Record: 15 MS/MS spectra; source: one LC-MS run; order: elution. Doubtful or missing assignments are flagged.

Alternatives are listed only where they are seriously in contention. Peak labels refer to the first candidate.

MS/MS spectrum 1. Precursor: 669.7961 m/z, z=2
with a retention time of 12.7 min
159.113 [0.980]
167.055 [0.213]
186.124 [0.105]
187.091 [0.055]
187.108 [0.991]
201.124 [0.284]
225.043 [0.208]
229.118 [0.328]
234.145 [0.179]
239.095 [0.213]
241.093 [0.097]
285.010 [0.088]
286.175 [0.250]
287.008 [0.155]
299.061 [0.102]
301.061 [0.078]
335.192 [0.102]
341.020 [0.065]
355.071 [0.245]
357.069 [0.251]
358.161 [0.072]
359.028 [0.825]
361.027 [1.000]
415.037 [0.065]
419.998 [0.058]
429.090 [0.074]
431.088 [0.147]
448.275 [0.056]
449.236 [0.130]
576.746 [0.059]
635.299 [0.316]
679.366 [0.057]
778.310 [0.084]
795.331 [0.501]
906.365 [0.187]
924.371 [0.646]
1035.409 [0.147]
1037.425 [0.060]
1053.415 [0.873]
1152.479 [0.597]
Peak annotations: {"159.113": "a2", "187.108": "b2", "201.124": "internal VE-CO", "229.118": "internal VE", "234.145": "y2", "286.175": "b3", "335.192": "y3", "358.161": "internal VEE", "449.236": "y4", "576.746": "y10^2+", "635.299": "y6", "778.310": "y7-NH3", "795.331": "y7", "906.365": "y8-H2O", "924.371": "y8", "1035.409": "y9-H2O", "1053.415": "y9", "1152.479": "y10"}
Candidate: SVVEEC(cam)GENTSK (75%)

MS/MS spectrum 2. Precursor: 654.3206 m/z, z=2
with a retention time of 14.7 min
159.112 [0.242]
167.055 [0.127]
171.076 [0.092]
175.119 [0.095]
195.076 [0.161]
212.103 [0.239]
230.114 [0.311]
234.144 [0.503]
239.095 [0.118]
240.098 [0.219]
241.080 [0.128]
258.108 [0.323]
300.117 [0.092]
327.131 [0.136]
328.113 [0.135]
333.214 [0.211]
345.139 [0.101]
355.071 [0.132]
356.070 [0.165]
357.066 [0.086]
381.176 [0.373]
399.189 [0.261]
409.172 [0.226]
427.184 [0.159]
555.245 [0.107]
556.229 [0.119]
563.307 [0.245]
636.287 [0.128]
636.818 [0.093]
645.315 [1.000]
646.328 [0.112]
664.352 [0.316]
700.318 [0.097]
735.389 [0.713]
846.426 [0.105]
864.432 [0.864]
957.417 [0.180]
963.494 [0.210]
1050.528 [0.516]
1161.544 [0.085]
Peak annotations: {"230.114": "a2", "234.144": "y2", "240.098": "b2-H2O", "241.080": "b2-NH3", "258.108": "b2", "327.131": "b3-H2O", "328.113": "b3-NH3", "333.214": "y3", "345.139": "b3", "427.184": "b4-NH3", "555.245": "b5-H2O", "556.229": "b5-NH3", "563.307": "y5", "645.315": "parent-H2O^2+", "664.352": "y6", "735.389": "y7", "846.426": "y8-H2O", "864.432": "y8", "957.417": "b9-H2O", "963.494": "y9", "1050.528": "y10", "1161.544": "b11"}
Candidate: QESVEATTEVSK (75%)

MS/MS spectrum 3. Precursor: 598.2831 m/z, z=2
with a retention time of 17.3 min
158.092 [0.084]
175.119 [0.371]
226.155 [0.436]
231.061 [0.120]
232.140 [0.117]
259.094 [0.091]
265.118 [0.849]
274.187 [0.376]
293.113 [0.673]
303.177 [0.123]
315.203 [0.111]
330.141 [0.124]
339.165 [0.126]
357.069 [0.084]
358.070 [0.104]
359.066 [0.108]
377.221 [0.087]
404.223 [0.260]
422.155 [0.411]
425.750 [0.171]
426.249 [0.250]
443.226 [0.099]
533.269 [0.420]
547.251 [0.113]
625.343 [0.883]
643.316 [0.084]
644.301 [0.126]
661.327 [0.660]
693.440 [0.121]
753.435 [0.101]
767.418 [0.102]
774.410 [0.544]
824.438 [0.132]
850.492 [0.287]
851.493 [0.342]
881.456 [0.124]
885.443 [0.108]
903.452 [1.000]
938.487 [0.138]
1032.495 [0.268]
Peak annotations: {"158.092": "y1-NH3", "175.119": "y1", "232.140": "y2", "259.094": "internal EE", "265.118": "a2", "293.113": "b2", "303.177": "y3", "404.223": "y4", "422.155": "b3", "443.226": "y8-H2O^2+", "533.269": "y5", "643.316": "y6-H2O", "644.301": "y6-NH3", "661.327": "y6", "774.410": "y7", "885.443": "y8-H2O", "903.452": "y8", "1032.495": "y9"}
Candidate: YEELQQ(deam)TAGR (98%)
Modifications: deamidation on Q6; Calculated mass: 1194.5517 Da; Mass error: -0.0 ppm; Share of listed intensity explained: 59%; Protein match: Keratin, type II cytoskeletal 5 (KRT5, P13647); Residues: 365-374; Stretches of unproven order: none

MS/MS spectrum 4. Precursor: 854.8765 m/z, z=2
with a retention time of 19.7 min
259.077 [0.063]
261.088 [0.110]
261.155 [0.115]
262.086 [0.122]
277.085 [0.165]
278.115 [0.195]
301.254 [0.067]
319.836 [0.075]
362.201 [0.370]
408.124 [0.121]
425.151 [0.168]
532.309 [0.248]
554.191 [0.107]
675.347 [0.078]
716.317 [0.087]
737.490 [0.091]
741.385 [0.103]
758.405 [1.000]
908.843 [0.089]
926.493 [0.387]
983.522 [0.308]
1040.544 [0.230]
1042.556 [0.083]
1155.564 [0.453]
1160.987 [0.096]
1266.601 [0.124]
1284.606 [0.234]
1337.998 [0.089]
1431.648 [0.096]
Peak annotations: {"259.077": "internal M(ox)E-H2O", "261.088": "b2-NH3", "261.155": "y2", "262.086": "internal NM(ox)", "277.085": "internal M(ox)E", "278.115": "b2", "362.201": "y3", "408.124": "b3-NH3", "425.151": "b3", "532.309": "y5", "554.191": "b4", "716.317": "y14^2+", "741.385": "y7-NH3", "758.405": "y7", "926.493": "y9", "983.522": "y10", "1040.544": "y11", "1155.564": "y12", "1266.601": "y13-H2O", "1284.606": "y13", "1431.648": "y14"}
Candidate: YNM(ox)EN(deam)GGPAPEGITNK (99%)
Modifications: oxidation on M3 and deamidation on N5; Calculated mass: 1707.7410 Da; Mass error: -1.5 ppm; Share of listed intensity explained: 88%; Stretches of unproven order: Y1-N2, P8-A9, P10-E11, G12-I13, N15-K16

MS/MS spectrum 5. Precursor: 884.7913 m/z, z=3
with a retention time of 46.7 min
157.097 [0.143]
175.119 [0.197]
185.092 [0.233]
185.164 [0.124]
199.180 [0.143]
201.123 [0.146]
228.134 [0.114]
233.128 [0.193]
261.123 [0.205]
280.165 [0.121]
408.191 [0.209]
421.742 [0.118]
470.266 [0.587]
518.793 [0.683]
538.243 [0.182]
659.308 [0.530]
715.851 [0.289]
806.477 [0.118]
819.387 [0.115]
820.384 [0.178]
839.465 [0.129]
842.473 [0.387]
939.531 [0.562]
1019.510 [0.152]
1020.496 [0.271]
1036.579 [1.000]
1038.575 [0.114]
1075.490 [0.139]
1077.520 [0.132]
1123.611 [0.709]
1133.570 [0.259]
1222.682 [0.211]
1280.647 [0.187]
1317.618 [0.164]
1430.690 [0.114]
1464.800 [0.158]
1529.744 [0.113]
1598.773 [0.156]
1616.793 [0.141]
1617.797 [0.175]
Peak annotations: {"157.097": "a2", "175.119": "y1", "185.092": "b2", "201.123": "internal SL", "280.165": "b3-H2O", "421.742": "y8^2+", "470.266": "y9^2+", "518.793": "y10^2+", "538.243": "b9^2+", "659.308": "b11^2+", "715.851": "b12^2+", "842.473": "y8", "939.531": "y9", "1036.579": "y10", "1075.490": "b9", "1123.611": "y11", "1222.682": "y12", "1317.618": "b11", "1430.690": "b12", "1464.800": "y14", "1529.744": "b13", "1598.773": "b14-H2O", "1616.793": "b14", "1617.797": "b14 M+1"}
Candidate: PSLYDAYQHIELVSPPPAEAVISR (90%)
Modifications: none; Calculated mass: 2651.3595 Da; Mass error: -2.8 ppm; Share of listed intensity explained: 73%; Stretches of unproven order: P1-S2, L3-H9, P17-S23

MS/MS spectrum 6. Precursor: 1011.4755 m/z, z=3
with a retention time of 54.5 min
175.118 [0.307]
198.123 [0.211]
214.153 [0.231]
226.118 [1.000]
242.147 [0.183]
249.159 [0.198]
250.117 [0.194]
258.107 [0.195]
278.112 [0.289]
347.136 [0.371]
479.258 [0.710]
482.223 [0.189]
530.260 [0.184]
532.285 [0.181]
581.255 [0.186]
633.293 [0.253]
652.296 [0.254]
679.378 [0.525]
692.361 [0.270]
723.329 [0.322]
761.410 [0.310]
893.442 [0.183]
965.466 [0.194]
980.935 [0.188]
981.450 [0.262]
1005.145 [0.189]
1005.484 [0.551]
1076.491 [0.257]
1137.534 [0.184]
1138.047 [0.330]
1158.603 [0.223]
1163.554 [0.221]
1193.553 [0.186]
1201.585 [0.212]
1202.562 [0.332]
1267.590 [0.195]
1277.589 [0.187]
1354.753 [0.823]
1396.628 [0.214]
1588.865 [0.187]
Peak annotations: {"214.153": "a2", "242.147": "b2", "347.136": "internal MQS", "482.223": "b4-NH3", "532.285": "y4", "981.450": "y17^2+", "1005.484": "parent-H2O^3+", "1138.047": "y20^2+", "1158.603": "b10", "1193.553": "b21^2+", "1267.590": "y22^2+", "1277.589": "b23-H2O^2+"}
Candidate: QIEQMQSLISDAEERGEQ(deam)ALQDAWQK (30%); alternatively QIEQMQSLISDAEERGEQALQ(deam)DAWQK (25%); alternatively QIEQMQ(deam)SLISDAEERGEQALQDAWQK (10%)
The peaks do not settle the modification site.

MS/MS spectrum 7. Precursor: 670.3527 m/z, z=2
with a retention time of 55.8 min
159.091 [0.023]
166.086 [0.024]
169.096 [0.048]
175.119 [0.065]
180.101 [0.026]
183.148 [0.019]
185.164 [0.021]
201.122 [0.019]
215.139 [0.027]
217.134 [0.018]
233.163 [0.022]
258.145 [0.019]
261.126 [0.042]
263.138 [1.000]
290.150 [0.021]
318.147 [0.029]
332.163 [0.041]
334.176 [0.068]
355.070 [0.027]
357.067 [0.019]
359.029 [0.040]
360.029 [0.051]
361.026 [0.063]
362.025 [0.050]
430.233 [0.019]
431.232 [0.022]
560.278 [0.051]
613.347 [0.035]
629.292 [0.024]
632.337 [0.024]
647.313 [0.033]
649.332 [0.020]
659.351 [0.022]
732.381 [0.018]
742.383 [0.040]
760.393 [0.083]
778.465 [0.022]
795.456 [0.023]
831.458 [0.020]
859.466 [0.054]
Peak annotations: {"166.086": "y1", "169.096": "internal AP", "201.122": "internal SL", "261.126": "b2", "263.138": "y2", "318.147": "internal M(ox)AV", "332.163": "b3", "334.176": "y3", "431.232": "b4", "560.278": "b5", "629.292": "b6-H2O", "647.313": "b6", "742.383": "b7-H2O", "760.393": "b7", "795.456": "b8-CH4SO", "831.458": "a8", "859.466": "b8"}
Candidate: LM(ox)AVESLVFAPF (99%)
Modifications: oxidation on M2; Calculated mass: 1338.6894 Da; Mass error: +1.1 ppm; Share of listed intensity explained: 71%; Stretches of unproven order: L1-M2

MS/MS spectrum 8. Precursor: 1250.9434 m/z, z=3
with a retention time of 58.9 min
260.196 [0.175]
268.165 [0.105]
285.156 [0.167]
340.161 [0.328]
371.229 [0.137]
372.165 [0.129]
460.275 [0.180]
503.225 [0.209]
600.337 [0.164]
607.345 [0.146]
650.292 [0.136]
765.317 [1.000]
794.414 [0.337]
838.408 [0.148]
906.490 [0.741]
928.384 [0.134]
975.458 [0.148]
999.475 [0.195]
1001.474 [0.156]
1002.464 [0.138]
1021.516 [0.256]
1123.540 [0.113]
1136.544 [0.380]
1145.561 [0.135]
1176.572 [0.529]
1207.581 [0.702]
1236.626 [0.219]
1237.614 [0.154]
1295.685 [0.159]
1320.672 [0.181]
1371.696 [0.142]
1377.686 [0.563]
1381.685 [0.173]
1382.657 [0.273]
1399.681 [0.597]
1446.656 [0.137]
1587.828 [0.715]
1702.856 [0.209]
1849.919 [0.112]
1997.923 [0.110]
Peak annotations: {"260.196": "y2", "268.165": "internal GLP", "285.156": "b3", "340.161": "internal PGGQ", "371.229": "y3-H2O", "460.275": "y4", "503.225": "internal PGGQY", "607.345": "y5", "650.292": "internal PGGQYF", "794.414": "y15^2+", "906.490": "y8", "1021.516": "y9", "1123.540": "b12", "1136.544": "y10", "1176.572": "y22^2+", "1207.581": "y11", "1236.626": "b13", "1320.672": "y12", "1371.696": "a14", "1377.686": "y13", "1381.685": "b14-H2O", "1382.657": "b14-NH3", "1399.681": "b14", "1587.828": "y15", "1702.856": "y16", "1849.919": "y17"}
Candidate: INGLPGVGEGN(deam)NLYPGGQYFDPLGLADDPTTFAELK (35%); alternatively INGLPGVGEGNN(deam)LYPGGQYFDPLGLADDPTTFAELK (35%); alternatively IN(deam)GLPGVGEGNNLYPGGQYFDPLGLADDPTTFAELK (15%)
The peaks do not settle the modification site.

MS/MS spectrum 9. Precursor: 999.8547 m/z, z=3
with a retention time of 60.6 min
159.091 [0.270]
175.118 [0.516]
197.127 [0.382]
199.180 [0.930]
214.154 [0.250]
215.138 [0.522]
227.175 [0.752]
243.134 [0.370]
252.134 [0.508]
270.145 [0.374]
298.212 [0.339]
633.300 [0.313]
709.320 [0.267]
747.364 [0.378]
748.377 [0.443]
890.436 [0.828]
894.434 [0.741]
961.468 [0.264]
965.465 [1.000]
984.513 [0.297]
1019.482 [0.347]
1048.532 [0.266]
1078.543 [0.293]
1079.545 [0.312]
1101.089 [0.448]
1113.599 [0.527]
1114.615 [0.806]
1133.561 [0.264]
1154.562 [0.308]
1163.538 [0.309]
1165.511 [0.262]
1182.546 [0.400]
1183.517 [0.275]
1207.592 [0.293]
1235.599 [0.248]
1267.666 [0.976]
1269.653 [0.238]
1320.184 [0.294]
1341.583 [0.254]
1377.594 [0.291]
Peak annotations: {"175.118": "y1", "197.127": "b2-H2O", "215.138": "b2", "252.134": "internal PAT-H2O", "270.145": "internal PAT", "298.212": "internal LIA", "748.377": "y7", "890.436": "y9", "984.513": "y11-CH4SO", "1048.532": "y11", "1154.562": "b10", "1163.538": "y12", "1267.666": "b11"}
Candidate: LTAFELVHENIPATLIADSAAAALM(ox)NAGR picked at isotope +1 (90%)
Modifications: oxidation on M25; Calculated mass: 2995.5437 Da; Share of listed intensity explained: 35%; Stretches of unproven order: L1-T2, A3-N10, P12-A17, S19-A20, A23-G28

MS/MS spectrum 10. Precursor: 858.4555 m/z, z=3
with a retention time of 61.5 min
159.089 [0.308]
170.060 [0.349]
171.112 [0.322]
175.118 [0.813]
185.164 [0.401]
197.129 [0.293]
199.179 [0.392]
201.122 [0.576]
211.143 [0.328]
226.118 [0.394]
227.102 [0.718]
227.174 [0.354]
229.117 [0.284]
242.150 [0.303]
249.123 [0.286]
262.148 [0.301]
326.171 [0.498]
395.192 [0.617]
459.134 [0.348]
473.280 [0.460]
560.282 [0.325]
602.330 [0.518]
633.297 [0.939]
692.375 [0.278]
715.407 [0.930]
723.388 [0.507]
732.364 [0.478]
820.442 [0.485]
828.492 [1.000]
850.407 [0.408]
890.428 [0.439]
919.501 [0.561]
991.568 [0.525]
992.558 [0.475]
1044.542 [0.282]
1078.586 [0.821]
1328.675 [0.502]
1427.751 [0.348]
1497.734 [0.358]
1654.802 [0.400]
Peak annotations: {"175.118": "y1", "242.150": "internal IGA", "326.171": "internal VPE", "473.280": "y4", "602.330": "y5", "692.375": "b7", "715.407": "y6", "828.492": "y7", "919.501": "b10", "1078.586": "y9", "1328.675": "y11", "1427.751": "y12"}
Candidate: FVGGAFIGAVPEVSYSYLLENLAR picked at isotope +1 (99%)
Modifications: none; Calculated mass: 2571.3373 Da; Share of listed intensity explained: 37%; Stretches of unproven order: F1-I7, G8-V10, P11-E12, S14-Y15, S16-Y17, N21-A23

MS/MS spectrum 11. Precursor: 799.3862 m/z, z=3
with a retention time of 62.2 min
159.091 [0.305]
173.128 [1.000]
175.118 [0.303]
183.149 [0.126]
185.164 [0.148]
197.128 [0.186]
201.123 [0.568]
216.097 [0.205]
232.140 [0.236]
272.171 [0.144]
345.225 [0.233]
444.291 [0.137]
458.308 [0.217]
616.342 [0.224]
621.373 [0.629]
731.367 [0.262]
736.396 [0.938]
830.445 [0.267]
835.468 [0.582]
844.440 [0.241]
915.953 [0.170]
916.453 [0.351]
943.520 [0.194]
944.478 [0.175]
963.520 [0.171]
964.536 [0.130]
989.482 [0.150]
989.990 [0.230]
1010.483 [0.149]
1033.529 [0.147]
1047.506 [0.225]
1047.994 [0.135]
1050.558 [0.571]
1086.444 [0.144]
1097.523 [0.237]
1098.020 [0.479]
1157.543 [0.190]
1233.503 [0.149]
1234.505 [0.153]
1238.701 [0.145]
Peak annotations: {"173.128": "a2", "175.118": "y1", "201.123": "b2", "216.097": "internal SQ", "232.140": "y2", "345.225": "y3", "458.308": "y4", "621.373": "y5", "736.396": "y6", "835.468": "y7", "963.520": "y8", "1033.529": "y9-NH3", "1047.994": "y18^2+", "1050.558": "y9", "1086.444": "b10", "1233.503": "b11", "1234.505": "b11 M+1"}
Candidate: SITDFGSPEQFLSQVDYLLGR and an aluminium ion in place of three protons (+23.958 Da), position not fixed by the fragments (90%)

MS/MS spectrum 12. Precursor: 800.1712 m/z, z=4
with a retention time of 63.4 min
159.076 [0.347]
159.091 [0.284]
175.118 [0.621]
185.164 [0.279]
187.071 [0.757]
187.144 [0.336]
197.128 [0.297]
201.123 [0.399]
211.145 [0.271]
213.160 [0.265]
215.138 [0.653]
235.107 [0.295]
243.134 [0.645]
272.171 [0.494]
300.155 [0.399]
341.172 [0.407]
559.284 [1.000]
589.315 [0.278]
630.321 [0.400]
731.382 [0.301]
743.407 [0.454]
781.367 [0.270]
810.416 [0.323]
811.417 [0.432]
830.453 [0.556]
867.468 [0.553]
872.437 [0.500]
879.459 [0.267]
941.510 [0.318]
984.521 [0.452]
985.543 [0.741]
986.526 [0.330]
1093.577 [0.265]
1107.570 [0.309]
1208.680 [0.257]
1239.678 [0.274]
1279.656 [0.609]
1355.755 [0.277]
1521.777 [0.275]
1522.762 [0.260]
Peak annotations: {"175.118": "y1", "187.144": "a2", "197.128": "b2-H2O", "215.138": "b2", "272.171": "y2", "559.284": "y5", "630.321": "y6", "872.437": "y8", "985.543": "y9"}
Candidate: TLTEALNSGQEVTAQEALELLIELAGTEPR picked at isotope +1 (85%)
Modifications: none; Calculated mass: 3195.6511 Da; Share of listed intensity explained: 31%; Protein match: Importin-5-like (LOC107829057, A0A1S4DF56); Residues: 230-259; Stretches of unproven order: T1-L2, T3-L21, E23-L24, G26-E28

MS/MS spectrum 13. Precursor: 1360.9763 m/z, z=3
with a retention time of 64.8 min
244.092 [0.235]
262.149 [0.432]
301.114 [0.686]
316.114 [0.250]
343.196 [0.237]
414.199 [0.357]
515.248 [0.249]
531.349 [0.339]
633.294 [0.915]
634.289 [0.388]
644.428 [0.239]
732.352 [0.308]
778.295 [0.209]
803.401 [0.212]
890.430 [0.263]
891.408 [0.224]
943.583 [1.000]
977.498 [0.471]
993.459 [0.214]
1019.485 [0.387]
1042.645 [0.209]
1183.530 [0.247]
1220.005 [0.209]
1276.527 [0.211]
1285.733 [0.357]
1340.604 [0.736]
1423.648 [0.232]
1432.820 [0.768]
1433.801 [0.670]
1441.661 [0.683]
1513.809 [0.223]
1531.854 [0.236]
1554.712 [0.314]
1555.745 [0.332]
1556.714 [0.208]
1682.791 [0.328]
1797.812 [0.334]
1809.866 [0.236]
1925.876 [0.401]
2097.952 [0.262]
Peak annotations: {"316.114": "b3", "414.199": "internal QVGE", "531.349": "y5", "644.428": "y6", "778.295": "b7", "943.583": "y9", "1042.645": "y10", "1285.733": "y12", "1432.820": "y13", "1531.854": "y14"}
Candidate: AEDFDAEENELLREENEQEEEVFDQVGEILGTLIK picked at isotope +1 (65%); alternatively AEDFDAEEN(deam)ELLREENEQEEEVFDQVGEILGTLIK (10%); alternatively AEDFDAEENELLREEN(deam)EQEEEVFDQVGEILGTLIK (10%)
The 1 Da shift has two readings: isotope or deamidation.

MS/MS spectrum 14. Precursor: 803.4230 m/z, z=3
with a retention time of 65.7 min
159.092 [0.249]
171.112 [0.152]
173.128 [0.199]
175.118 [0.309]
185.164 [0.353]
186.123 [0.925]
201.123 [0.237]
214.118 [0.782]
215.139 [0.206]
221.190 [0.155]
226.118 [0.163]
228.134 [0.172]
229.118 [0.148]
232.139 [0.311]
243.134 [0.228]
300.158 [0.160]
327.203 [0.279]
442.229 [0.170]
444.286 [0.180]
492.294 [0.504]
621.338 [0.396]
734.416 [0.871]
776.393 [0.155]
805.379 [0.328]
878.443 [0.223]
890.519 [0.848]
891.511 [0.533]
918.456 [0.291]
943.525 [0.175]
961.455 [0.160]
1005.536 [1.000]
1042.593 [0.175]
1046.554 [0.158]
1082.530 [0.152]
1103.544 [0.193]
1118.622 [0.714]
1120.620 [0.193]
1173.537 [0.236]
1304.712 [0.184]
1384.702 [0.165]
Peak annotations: {"171.112": "internal LG", "175.118": "y1", "186.123": "a2", "201.123": "internal LD-CO", "214.118": "b2", "215.139": "internal LE-CO", "228.134": "internal IN", "229.118": "internal LD", "232.139": "y2", "243.134": "internal LE", "327.203": "b3", "442.229": "b4", "492.294": "y4", "621.338": "y5", "734.416": "y6", "805.379": "b7", "890.519": "y8", "918.456": "b8", "1005.536": "y9", "1103.544": "b10", "1118.622": "y10", "1173.537": "b11-NH3", "1304.712": "y12", "1384.702": "b13-H2O"}
Candidate: NVLDFTDINASVLDGVLEFLGR picked at isotope +1 (99%)
Modifications: none; Calculated mass: 2406.2431 Da; Share of listed intensity explained: 74%; Stretches of unproven order: N1-V2, F5-D7, N9-A10, S11-V12, G15-V16, F19-L20

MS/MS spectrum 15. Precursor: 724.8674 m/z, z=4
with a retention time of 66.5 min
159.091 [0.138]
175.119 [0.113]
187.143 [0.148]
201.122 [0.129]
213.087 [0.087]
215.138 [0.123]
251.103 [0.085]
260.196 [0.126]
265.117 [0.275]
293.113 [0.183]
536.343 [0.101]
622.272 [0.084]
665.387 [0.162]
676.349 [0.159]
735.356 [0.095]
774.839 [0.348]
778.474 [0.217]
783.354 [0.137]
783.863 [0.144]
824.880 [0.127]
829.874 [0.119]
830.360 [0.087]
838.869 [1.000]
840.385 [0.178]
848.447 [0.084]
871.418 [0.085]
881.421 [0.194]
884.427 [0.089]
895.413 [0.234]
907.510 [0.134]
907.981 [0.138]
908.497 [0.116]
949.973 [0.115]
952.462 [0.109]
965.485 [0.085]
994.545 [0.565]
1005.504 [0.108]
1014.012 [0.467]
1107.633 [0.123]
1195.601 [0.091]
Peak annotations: {"187.143": "y3^2+", "201.122": "internal LS", "213.087": "internal PD", "215.138": "internal TL", "251.103": "internal SY", "260.196": "y2", "265.117": "a2", "293.113": "b2", "536.343": "y4", "665.387": "y5", "778.474": "y6", "907.510": "y7", "907.981": "y15^2+", "965.485": "y16^2+", "994.545": "y8", "1005.504": "y17-NH3^2+", "1014.012": "y17^2+", "1107.633": "y9", "1195.601": "b10"}
Candidate: YETLSYLPDLSVEQLLSEIEYLLK, carrying a calcium ion in place of two protons (+37.947 Da) at an undetermined site (90%)
Protein match: Ribulose bisphosphate carboxylase small subunit, chloroplastic (rbcS, A0A0S4IJL0); Residues: 69-92

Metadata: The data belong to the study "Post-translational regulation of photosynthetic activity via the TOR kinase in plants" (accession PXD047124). The sample was taken from Nicotiana benthamiana. The study asks how TOR kinase regulates the chloroplast ppGpp synthase RSH3. Proteomic runs in Nicotiana benthamiana leaves test proximity labelling of proteins by TurboID-LST8 against a TurboID-YFP control (with or without co-expressed RSH3-GFP, 30 min or 2 h biotin). They also map phosphosites on immunoprecipitated RSH3 N-terminal region-GFP after TOR inhibition with AZD-8055 or a mock control. Agroinfiltrated leaves; biotin-labelled proteins enriched on streptavidin beads, or GFP-fusions immunoprecipitated with anti-GFP nanobody beads; on-bead or S-trap trypsin digestion; C18 nanoLC, Q Exactive Plus positive mode, top-10 DDA. Sample details: material: leaf; treatment: biotin labelling; time: 30 min; extract: streptavidin enrichment of biotinylated proteins. The digesting enzyme was trypsin. Fragmented using HCD.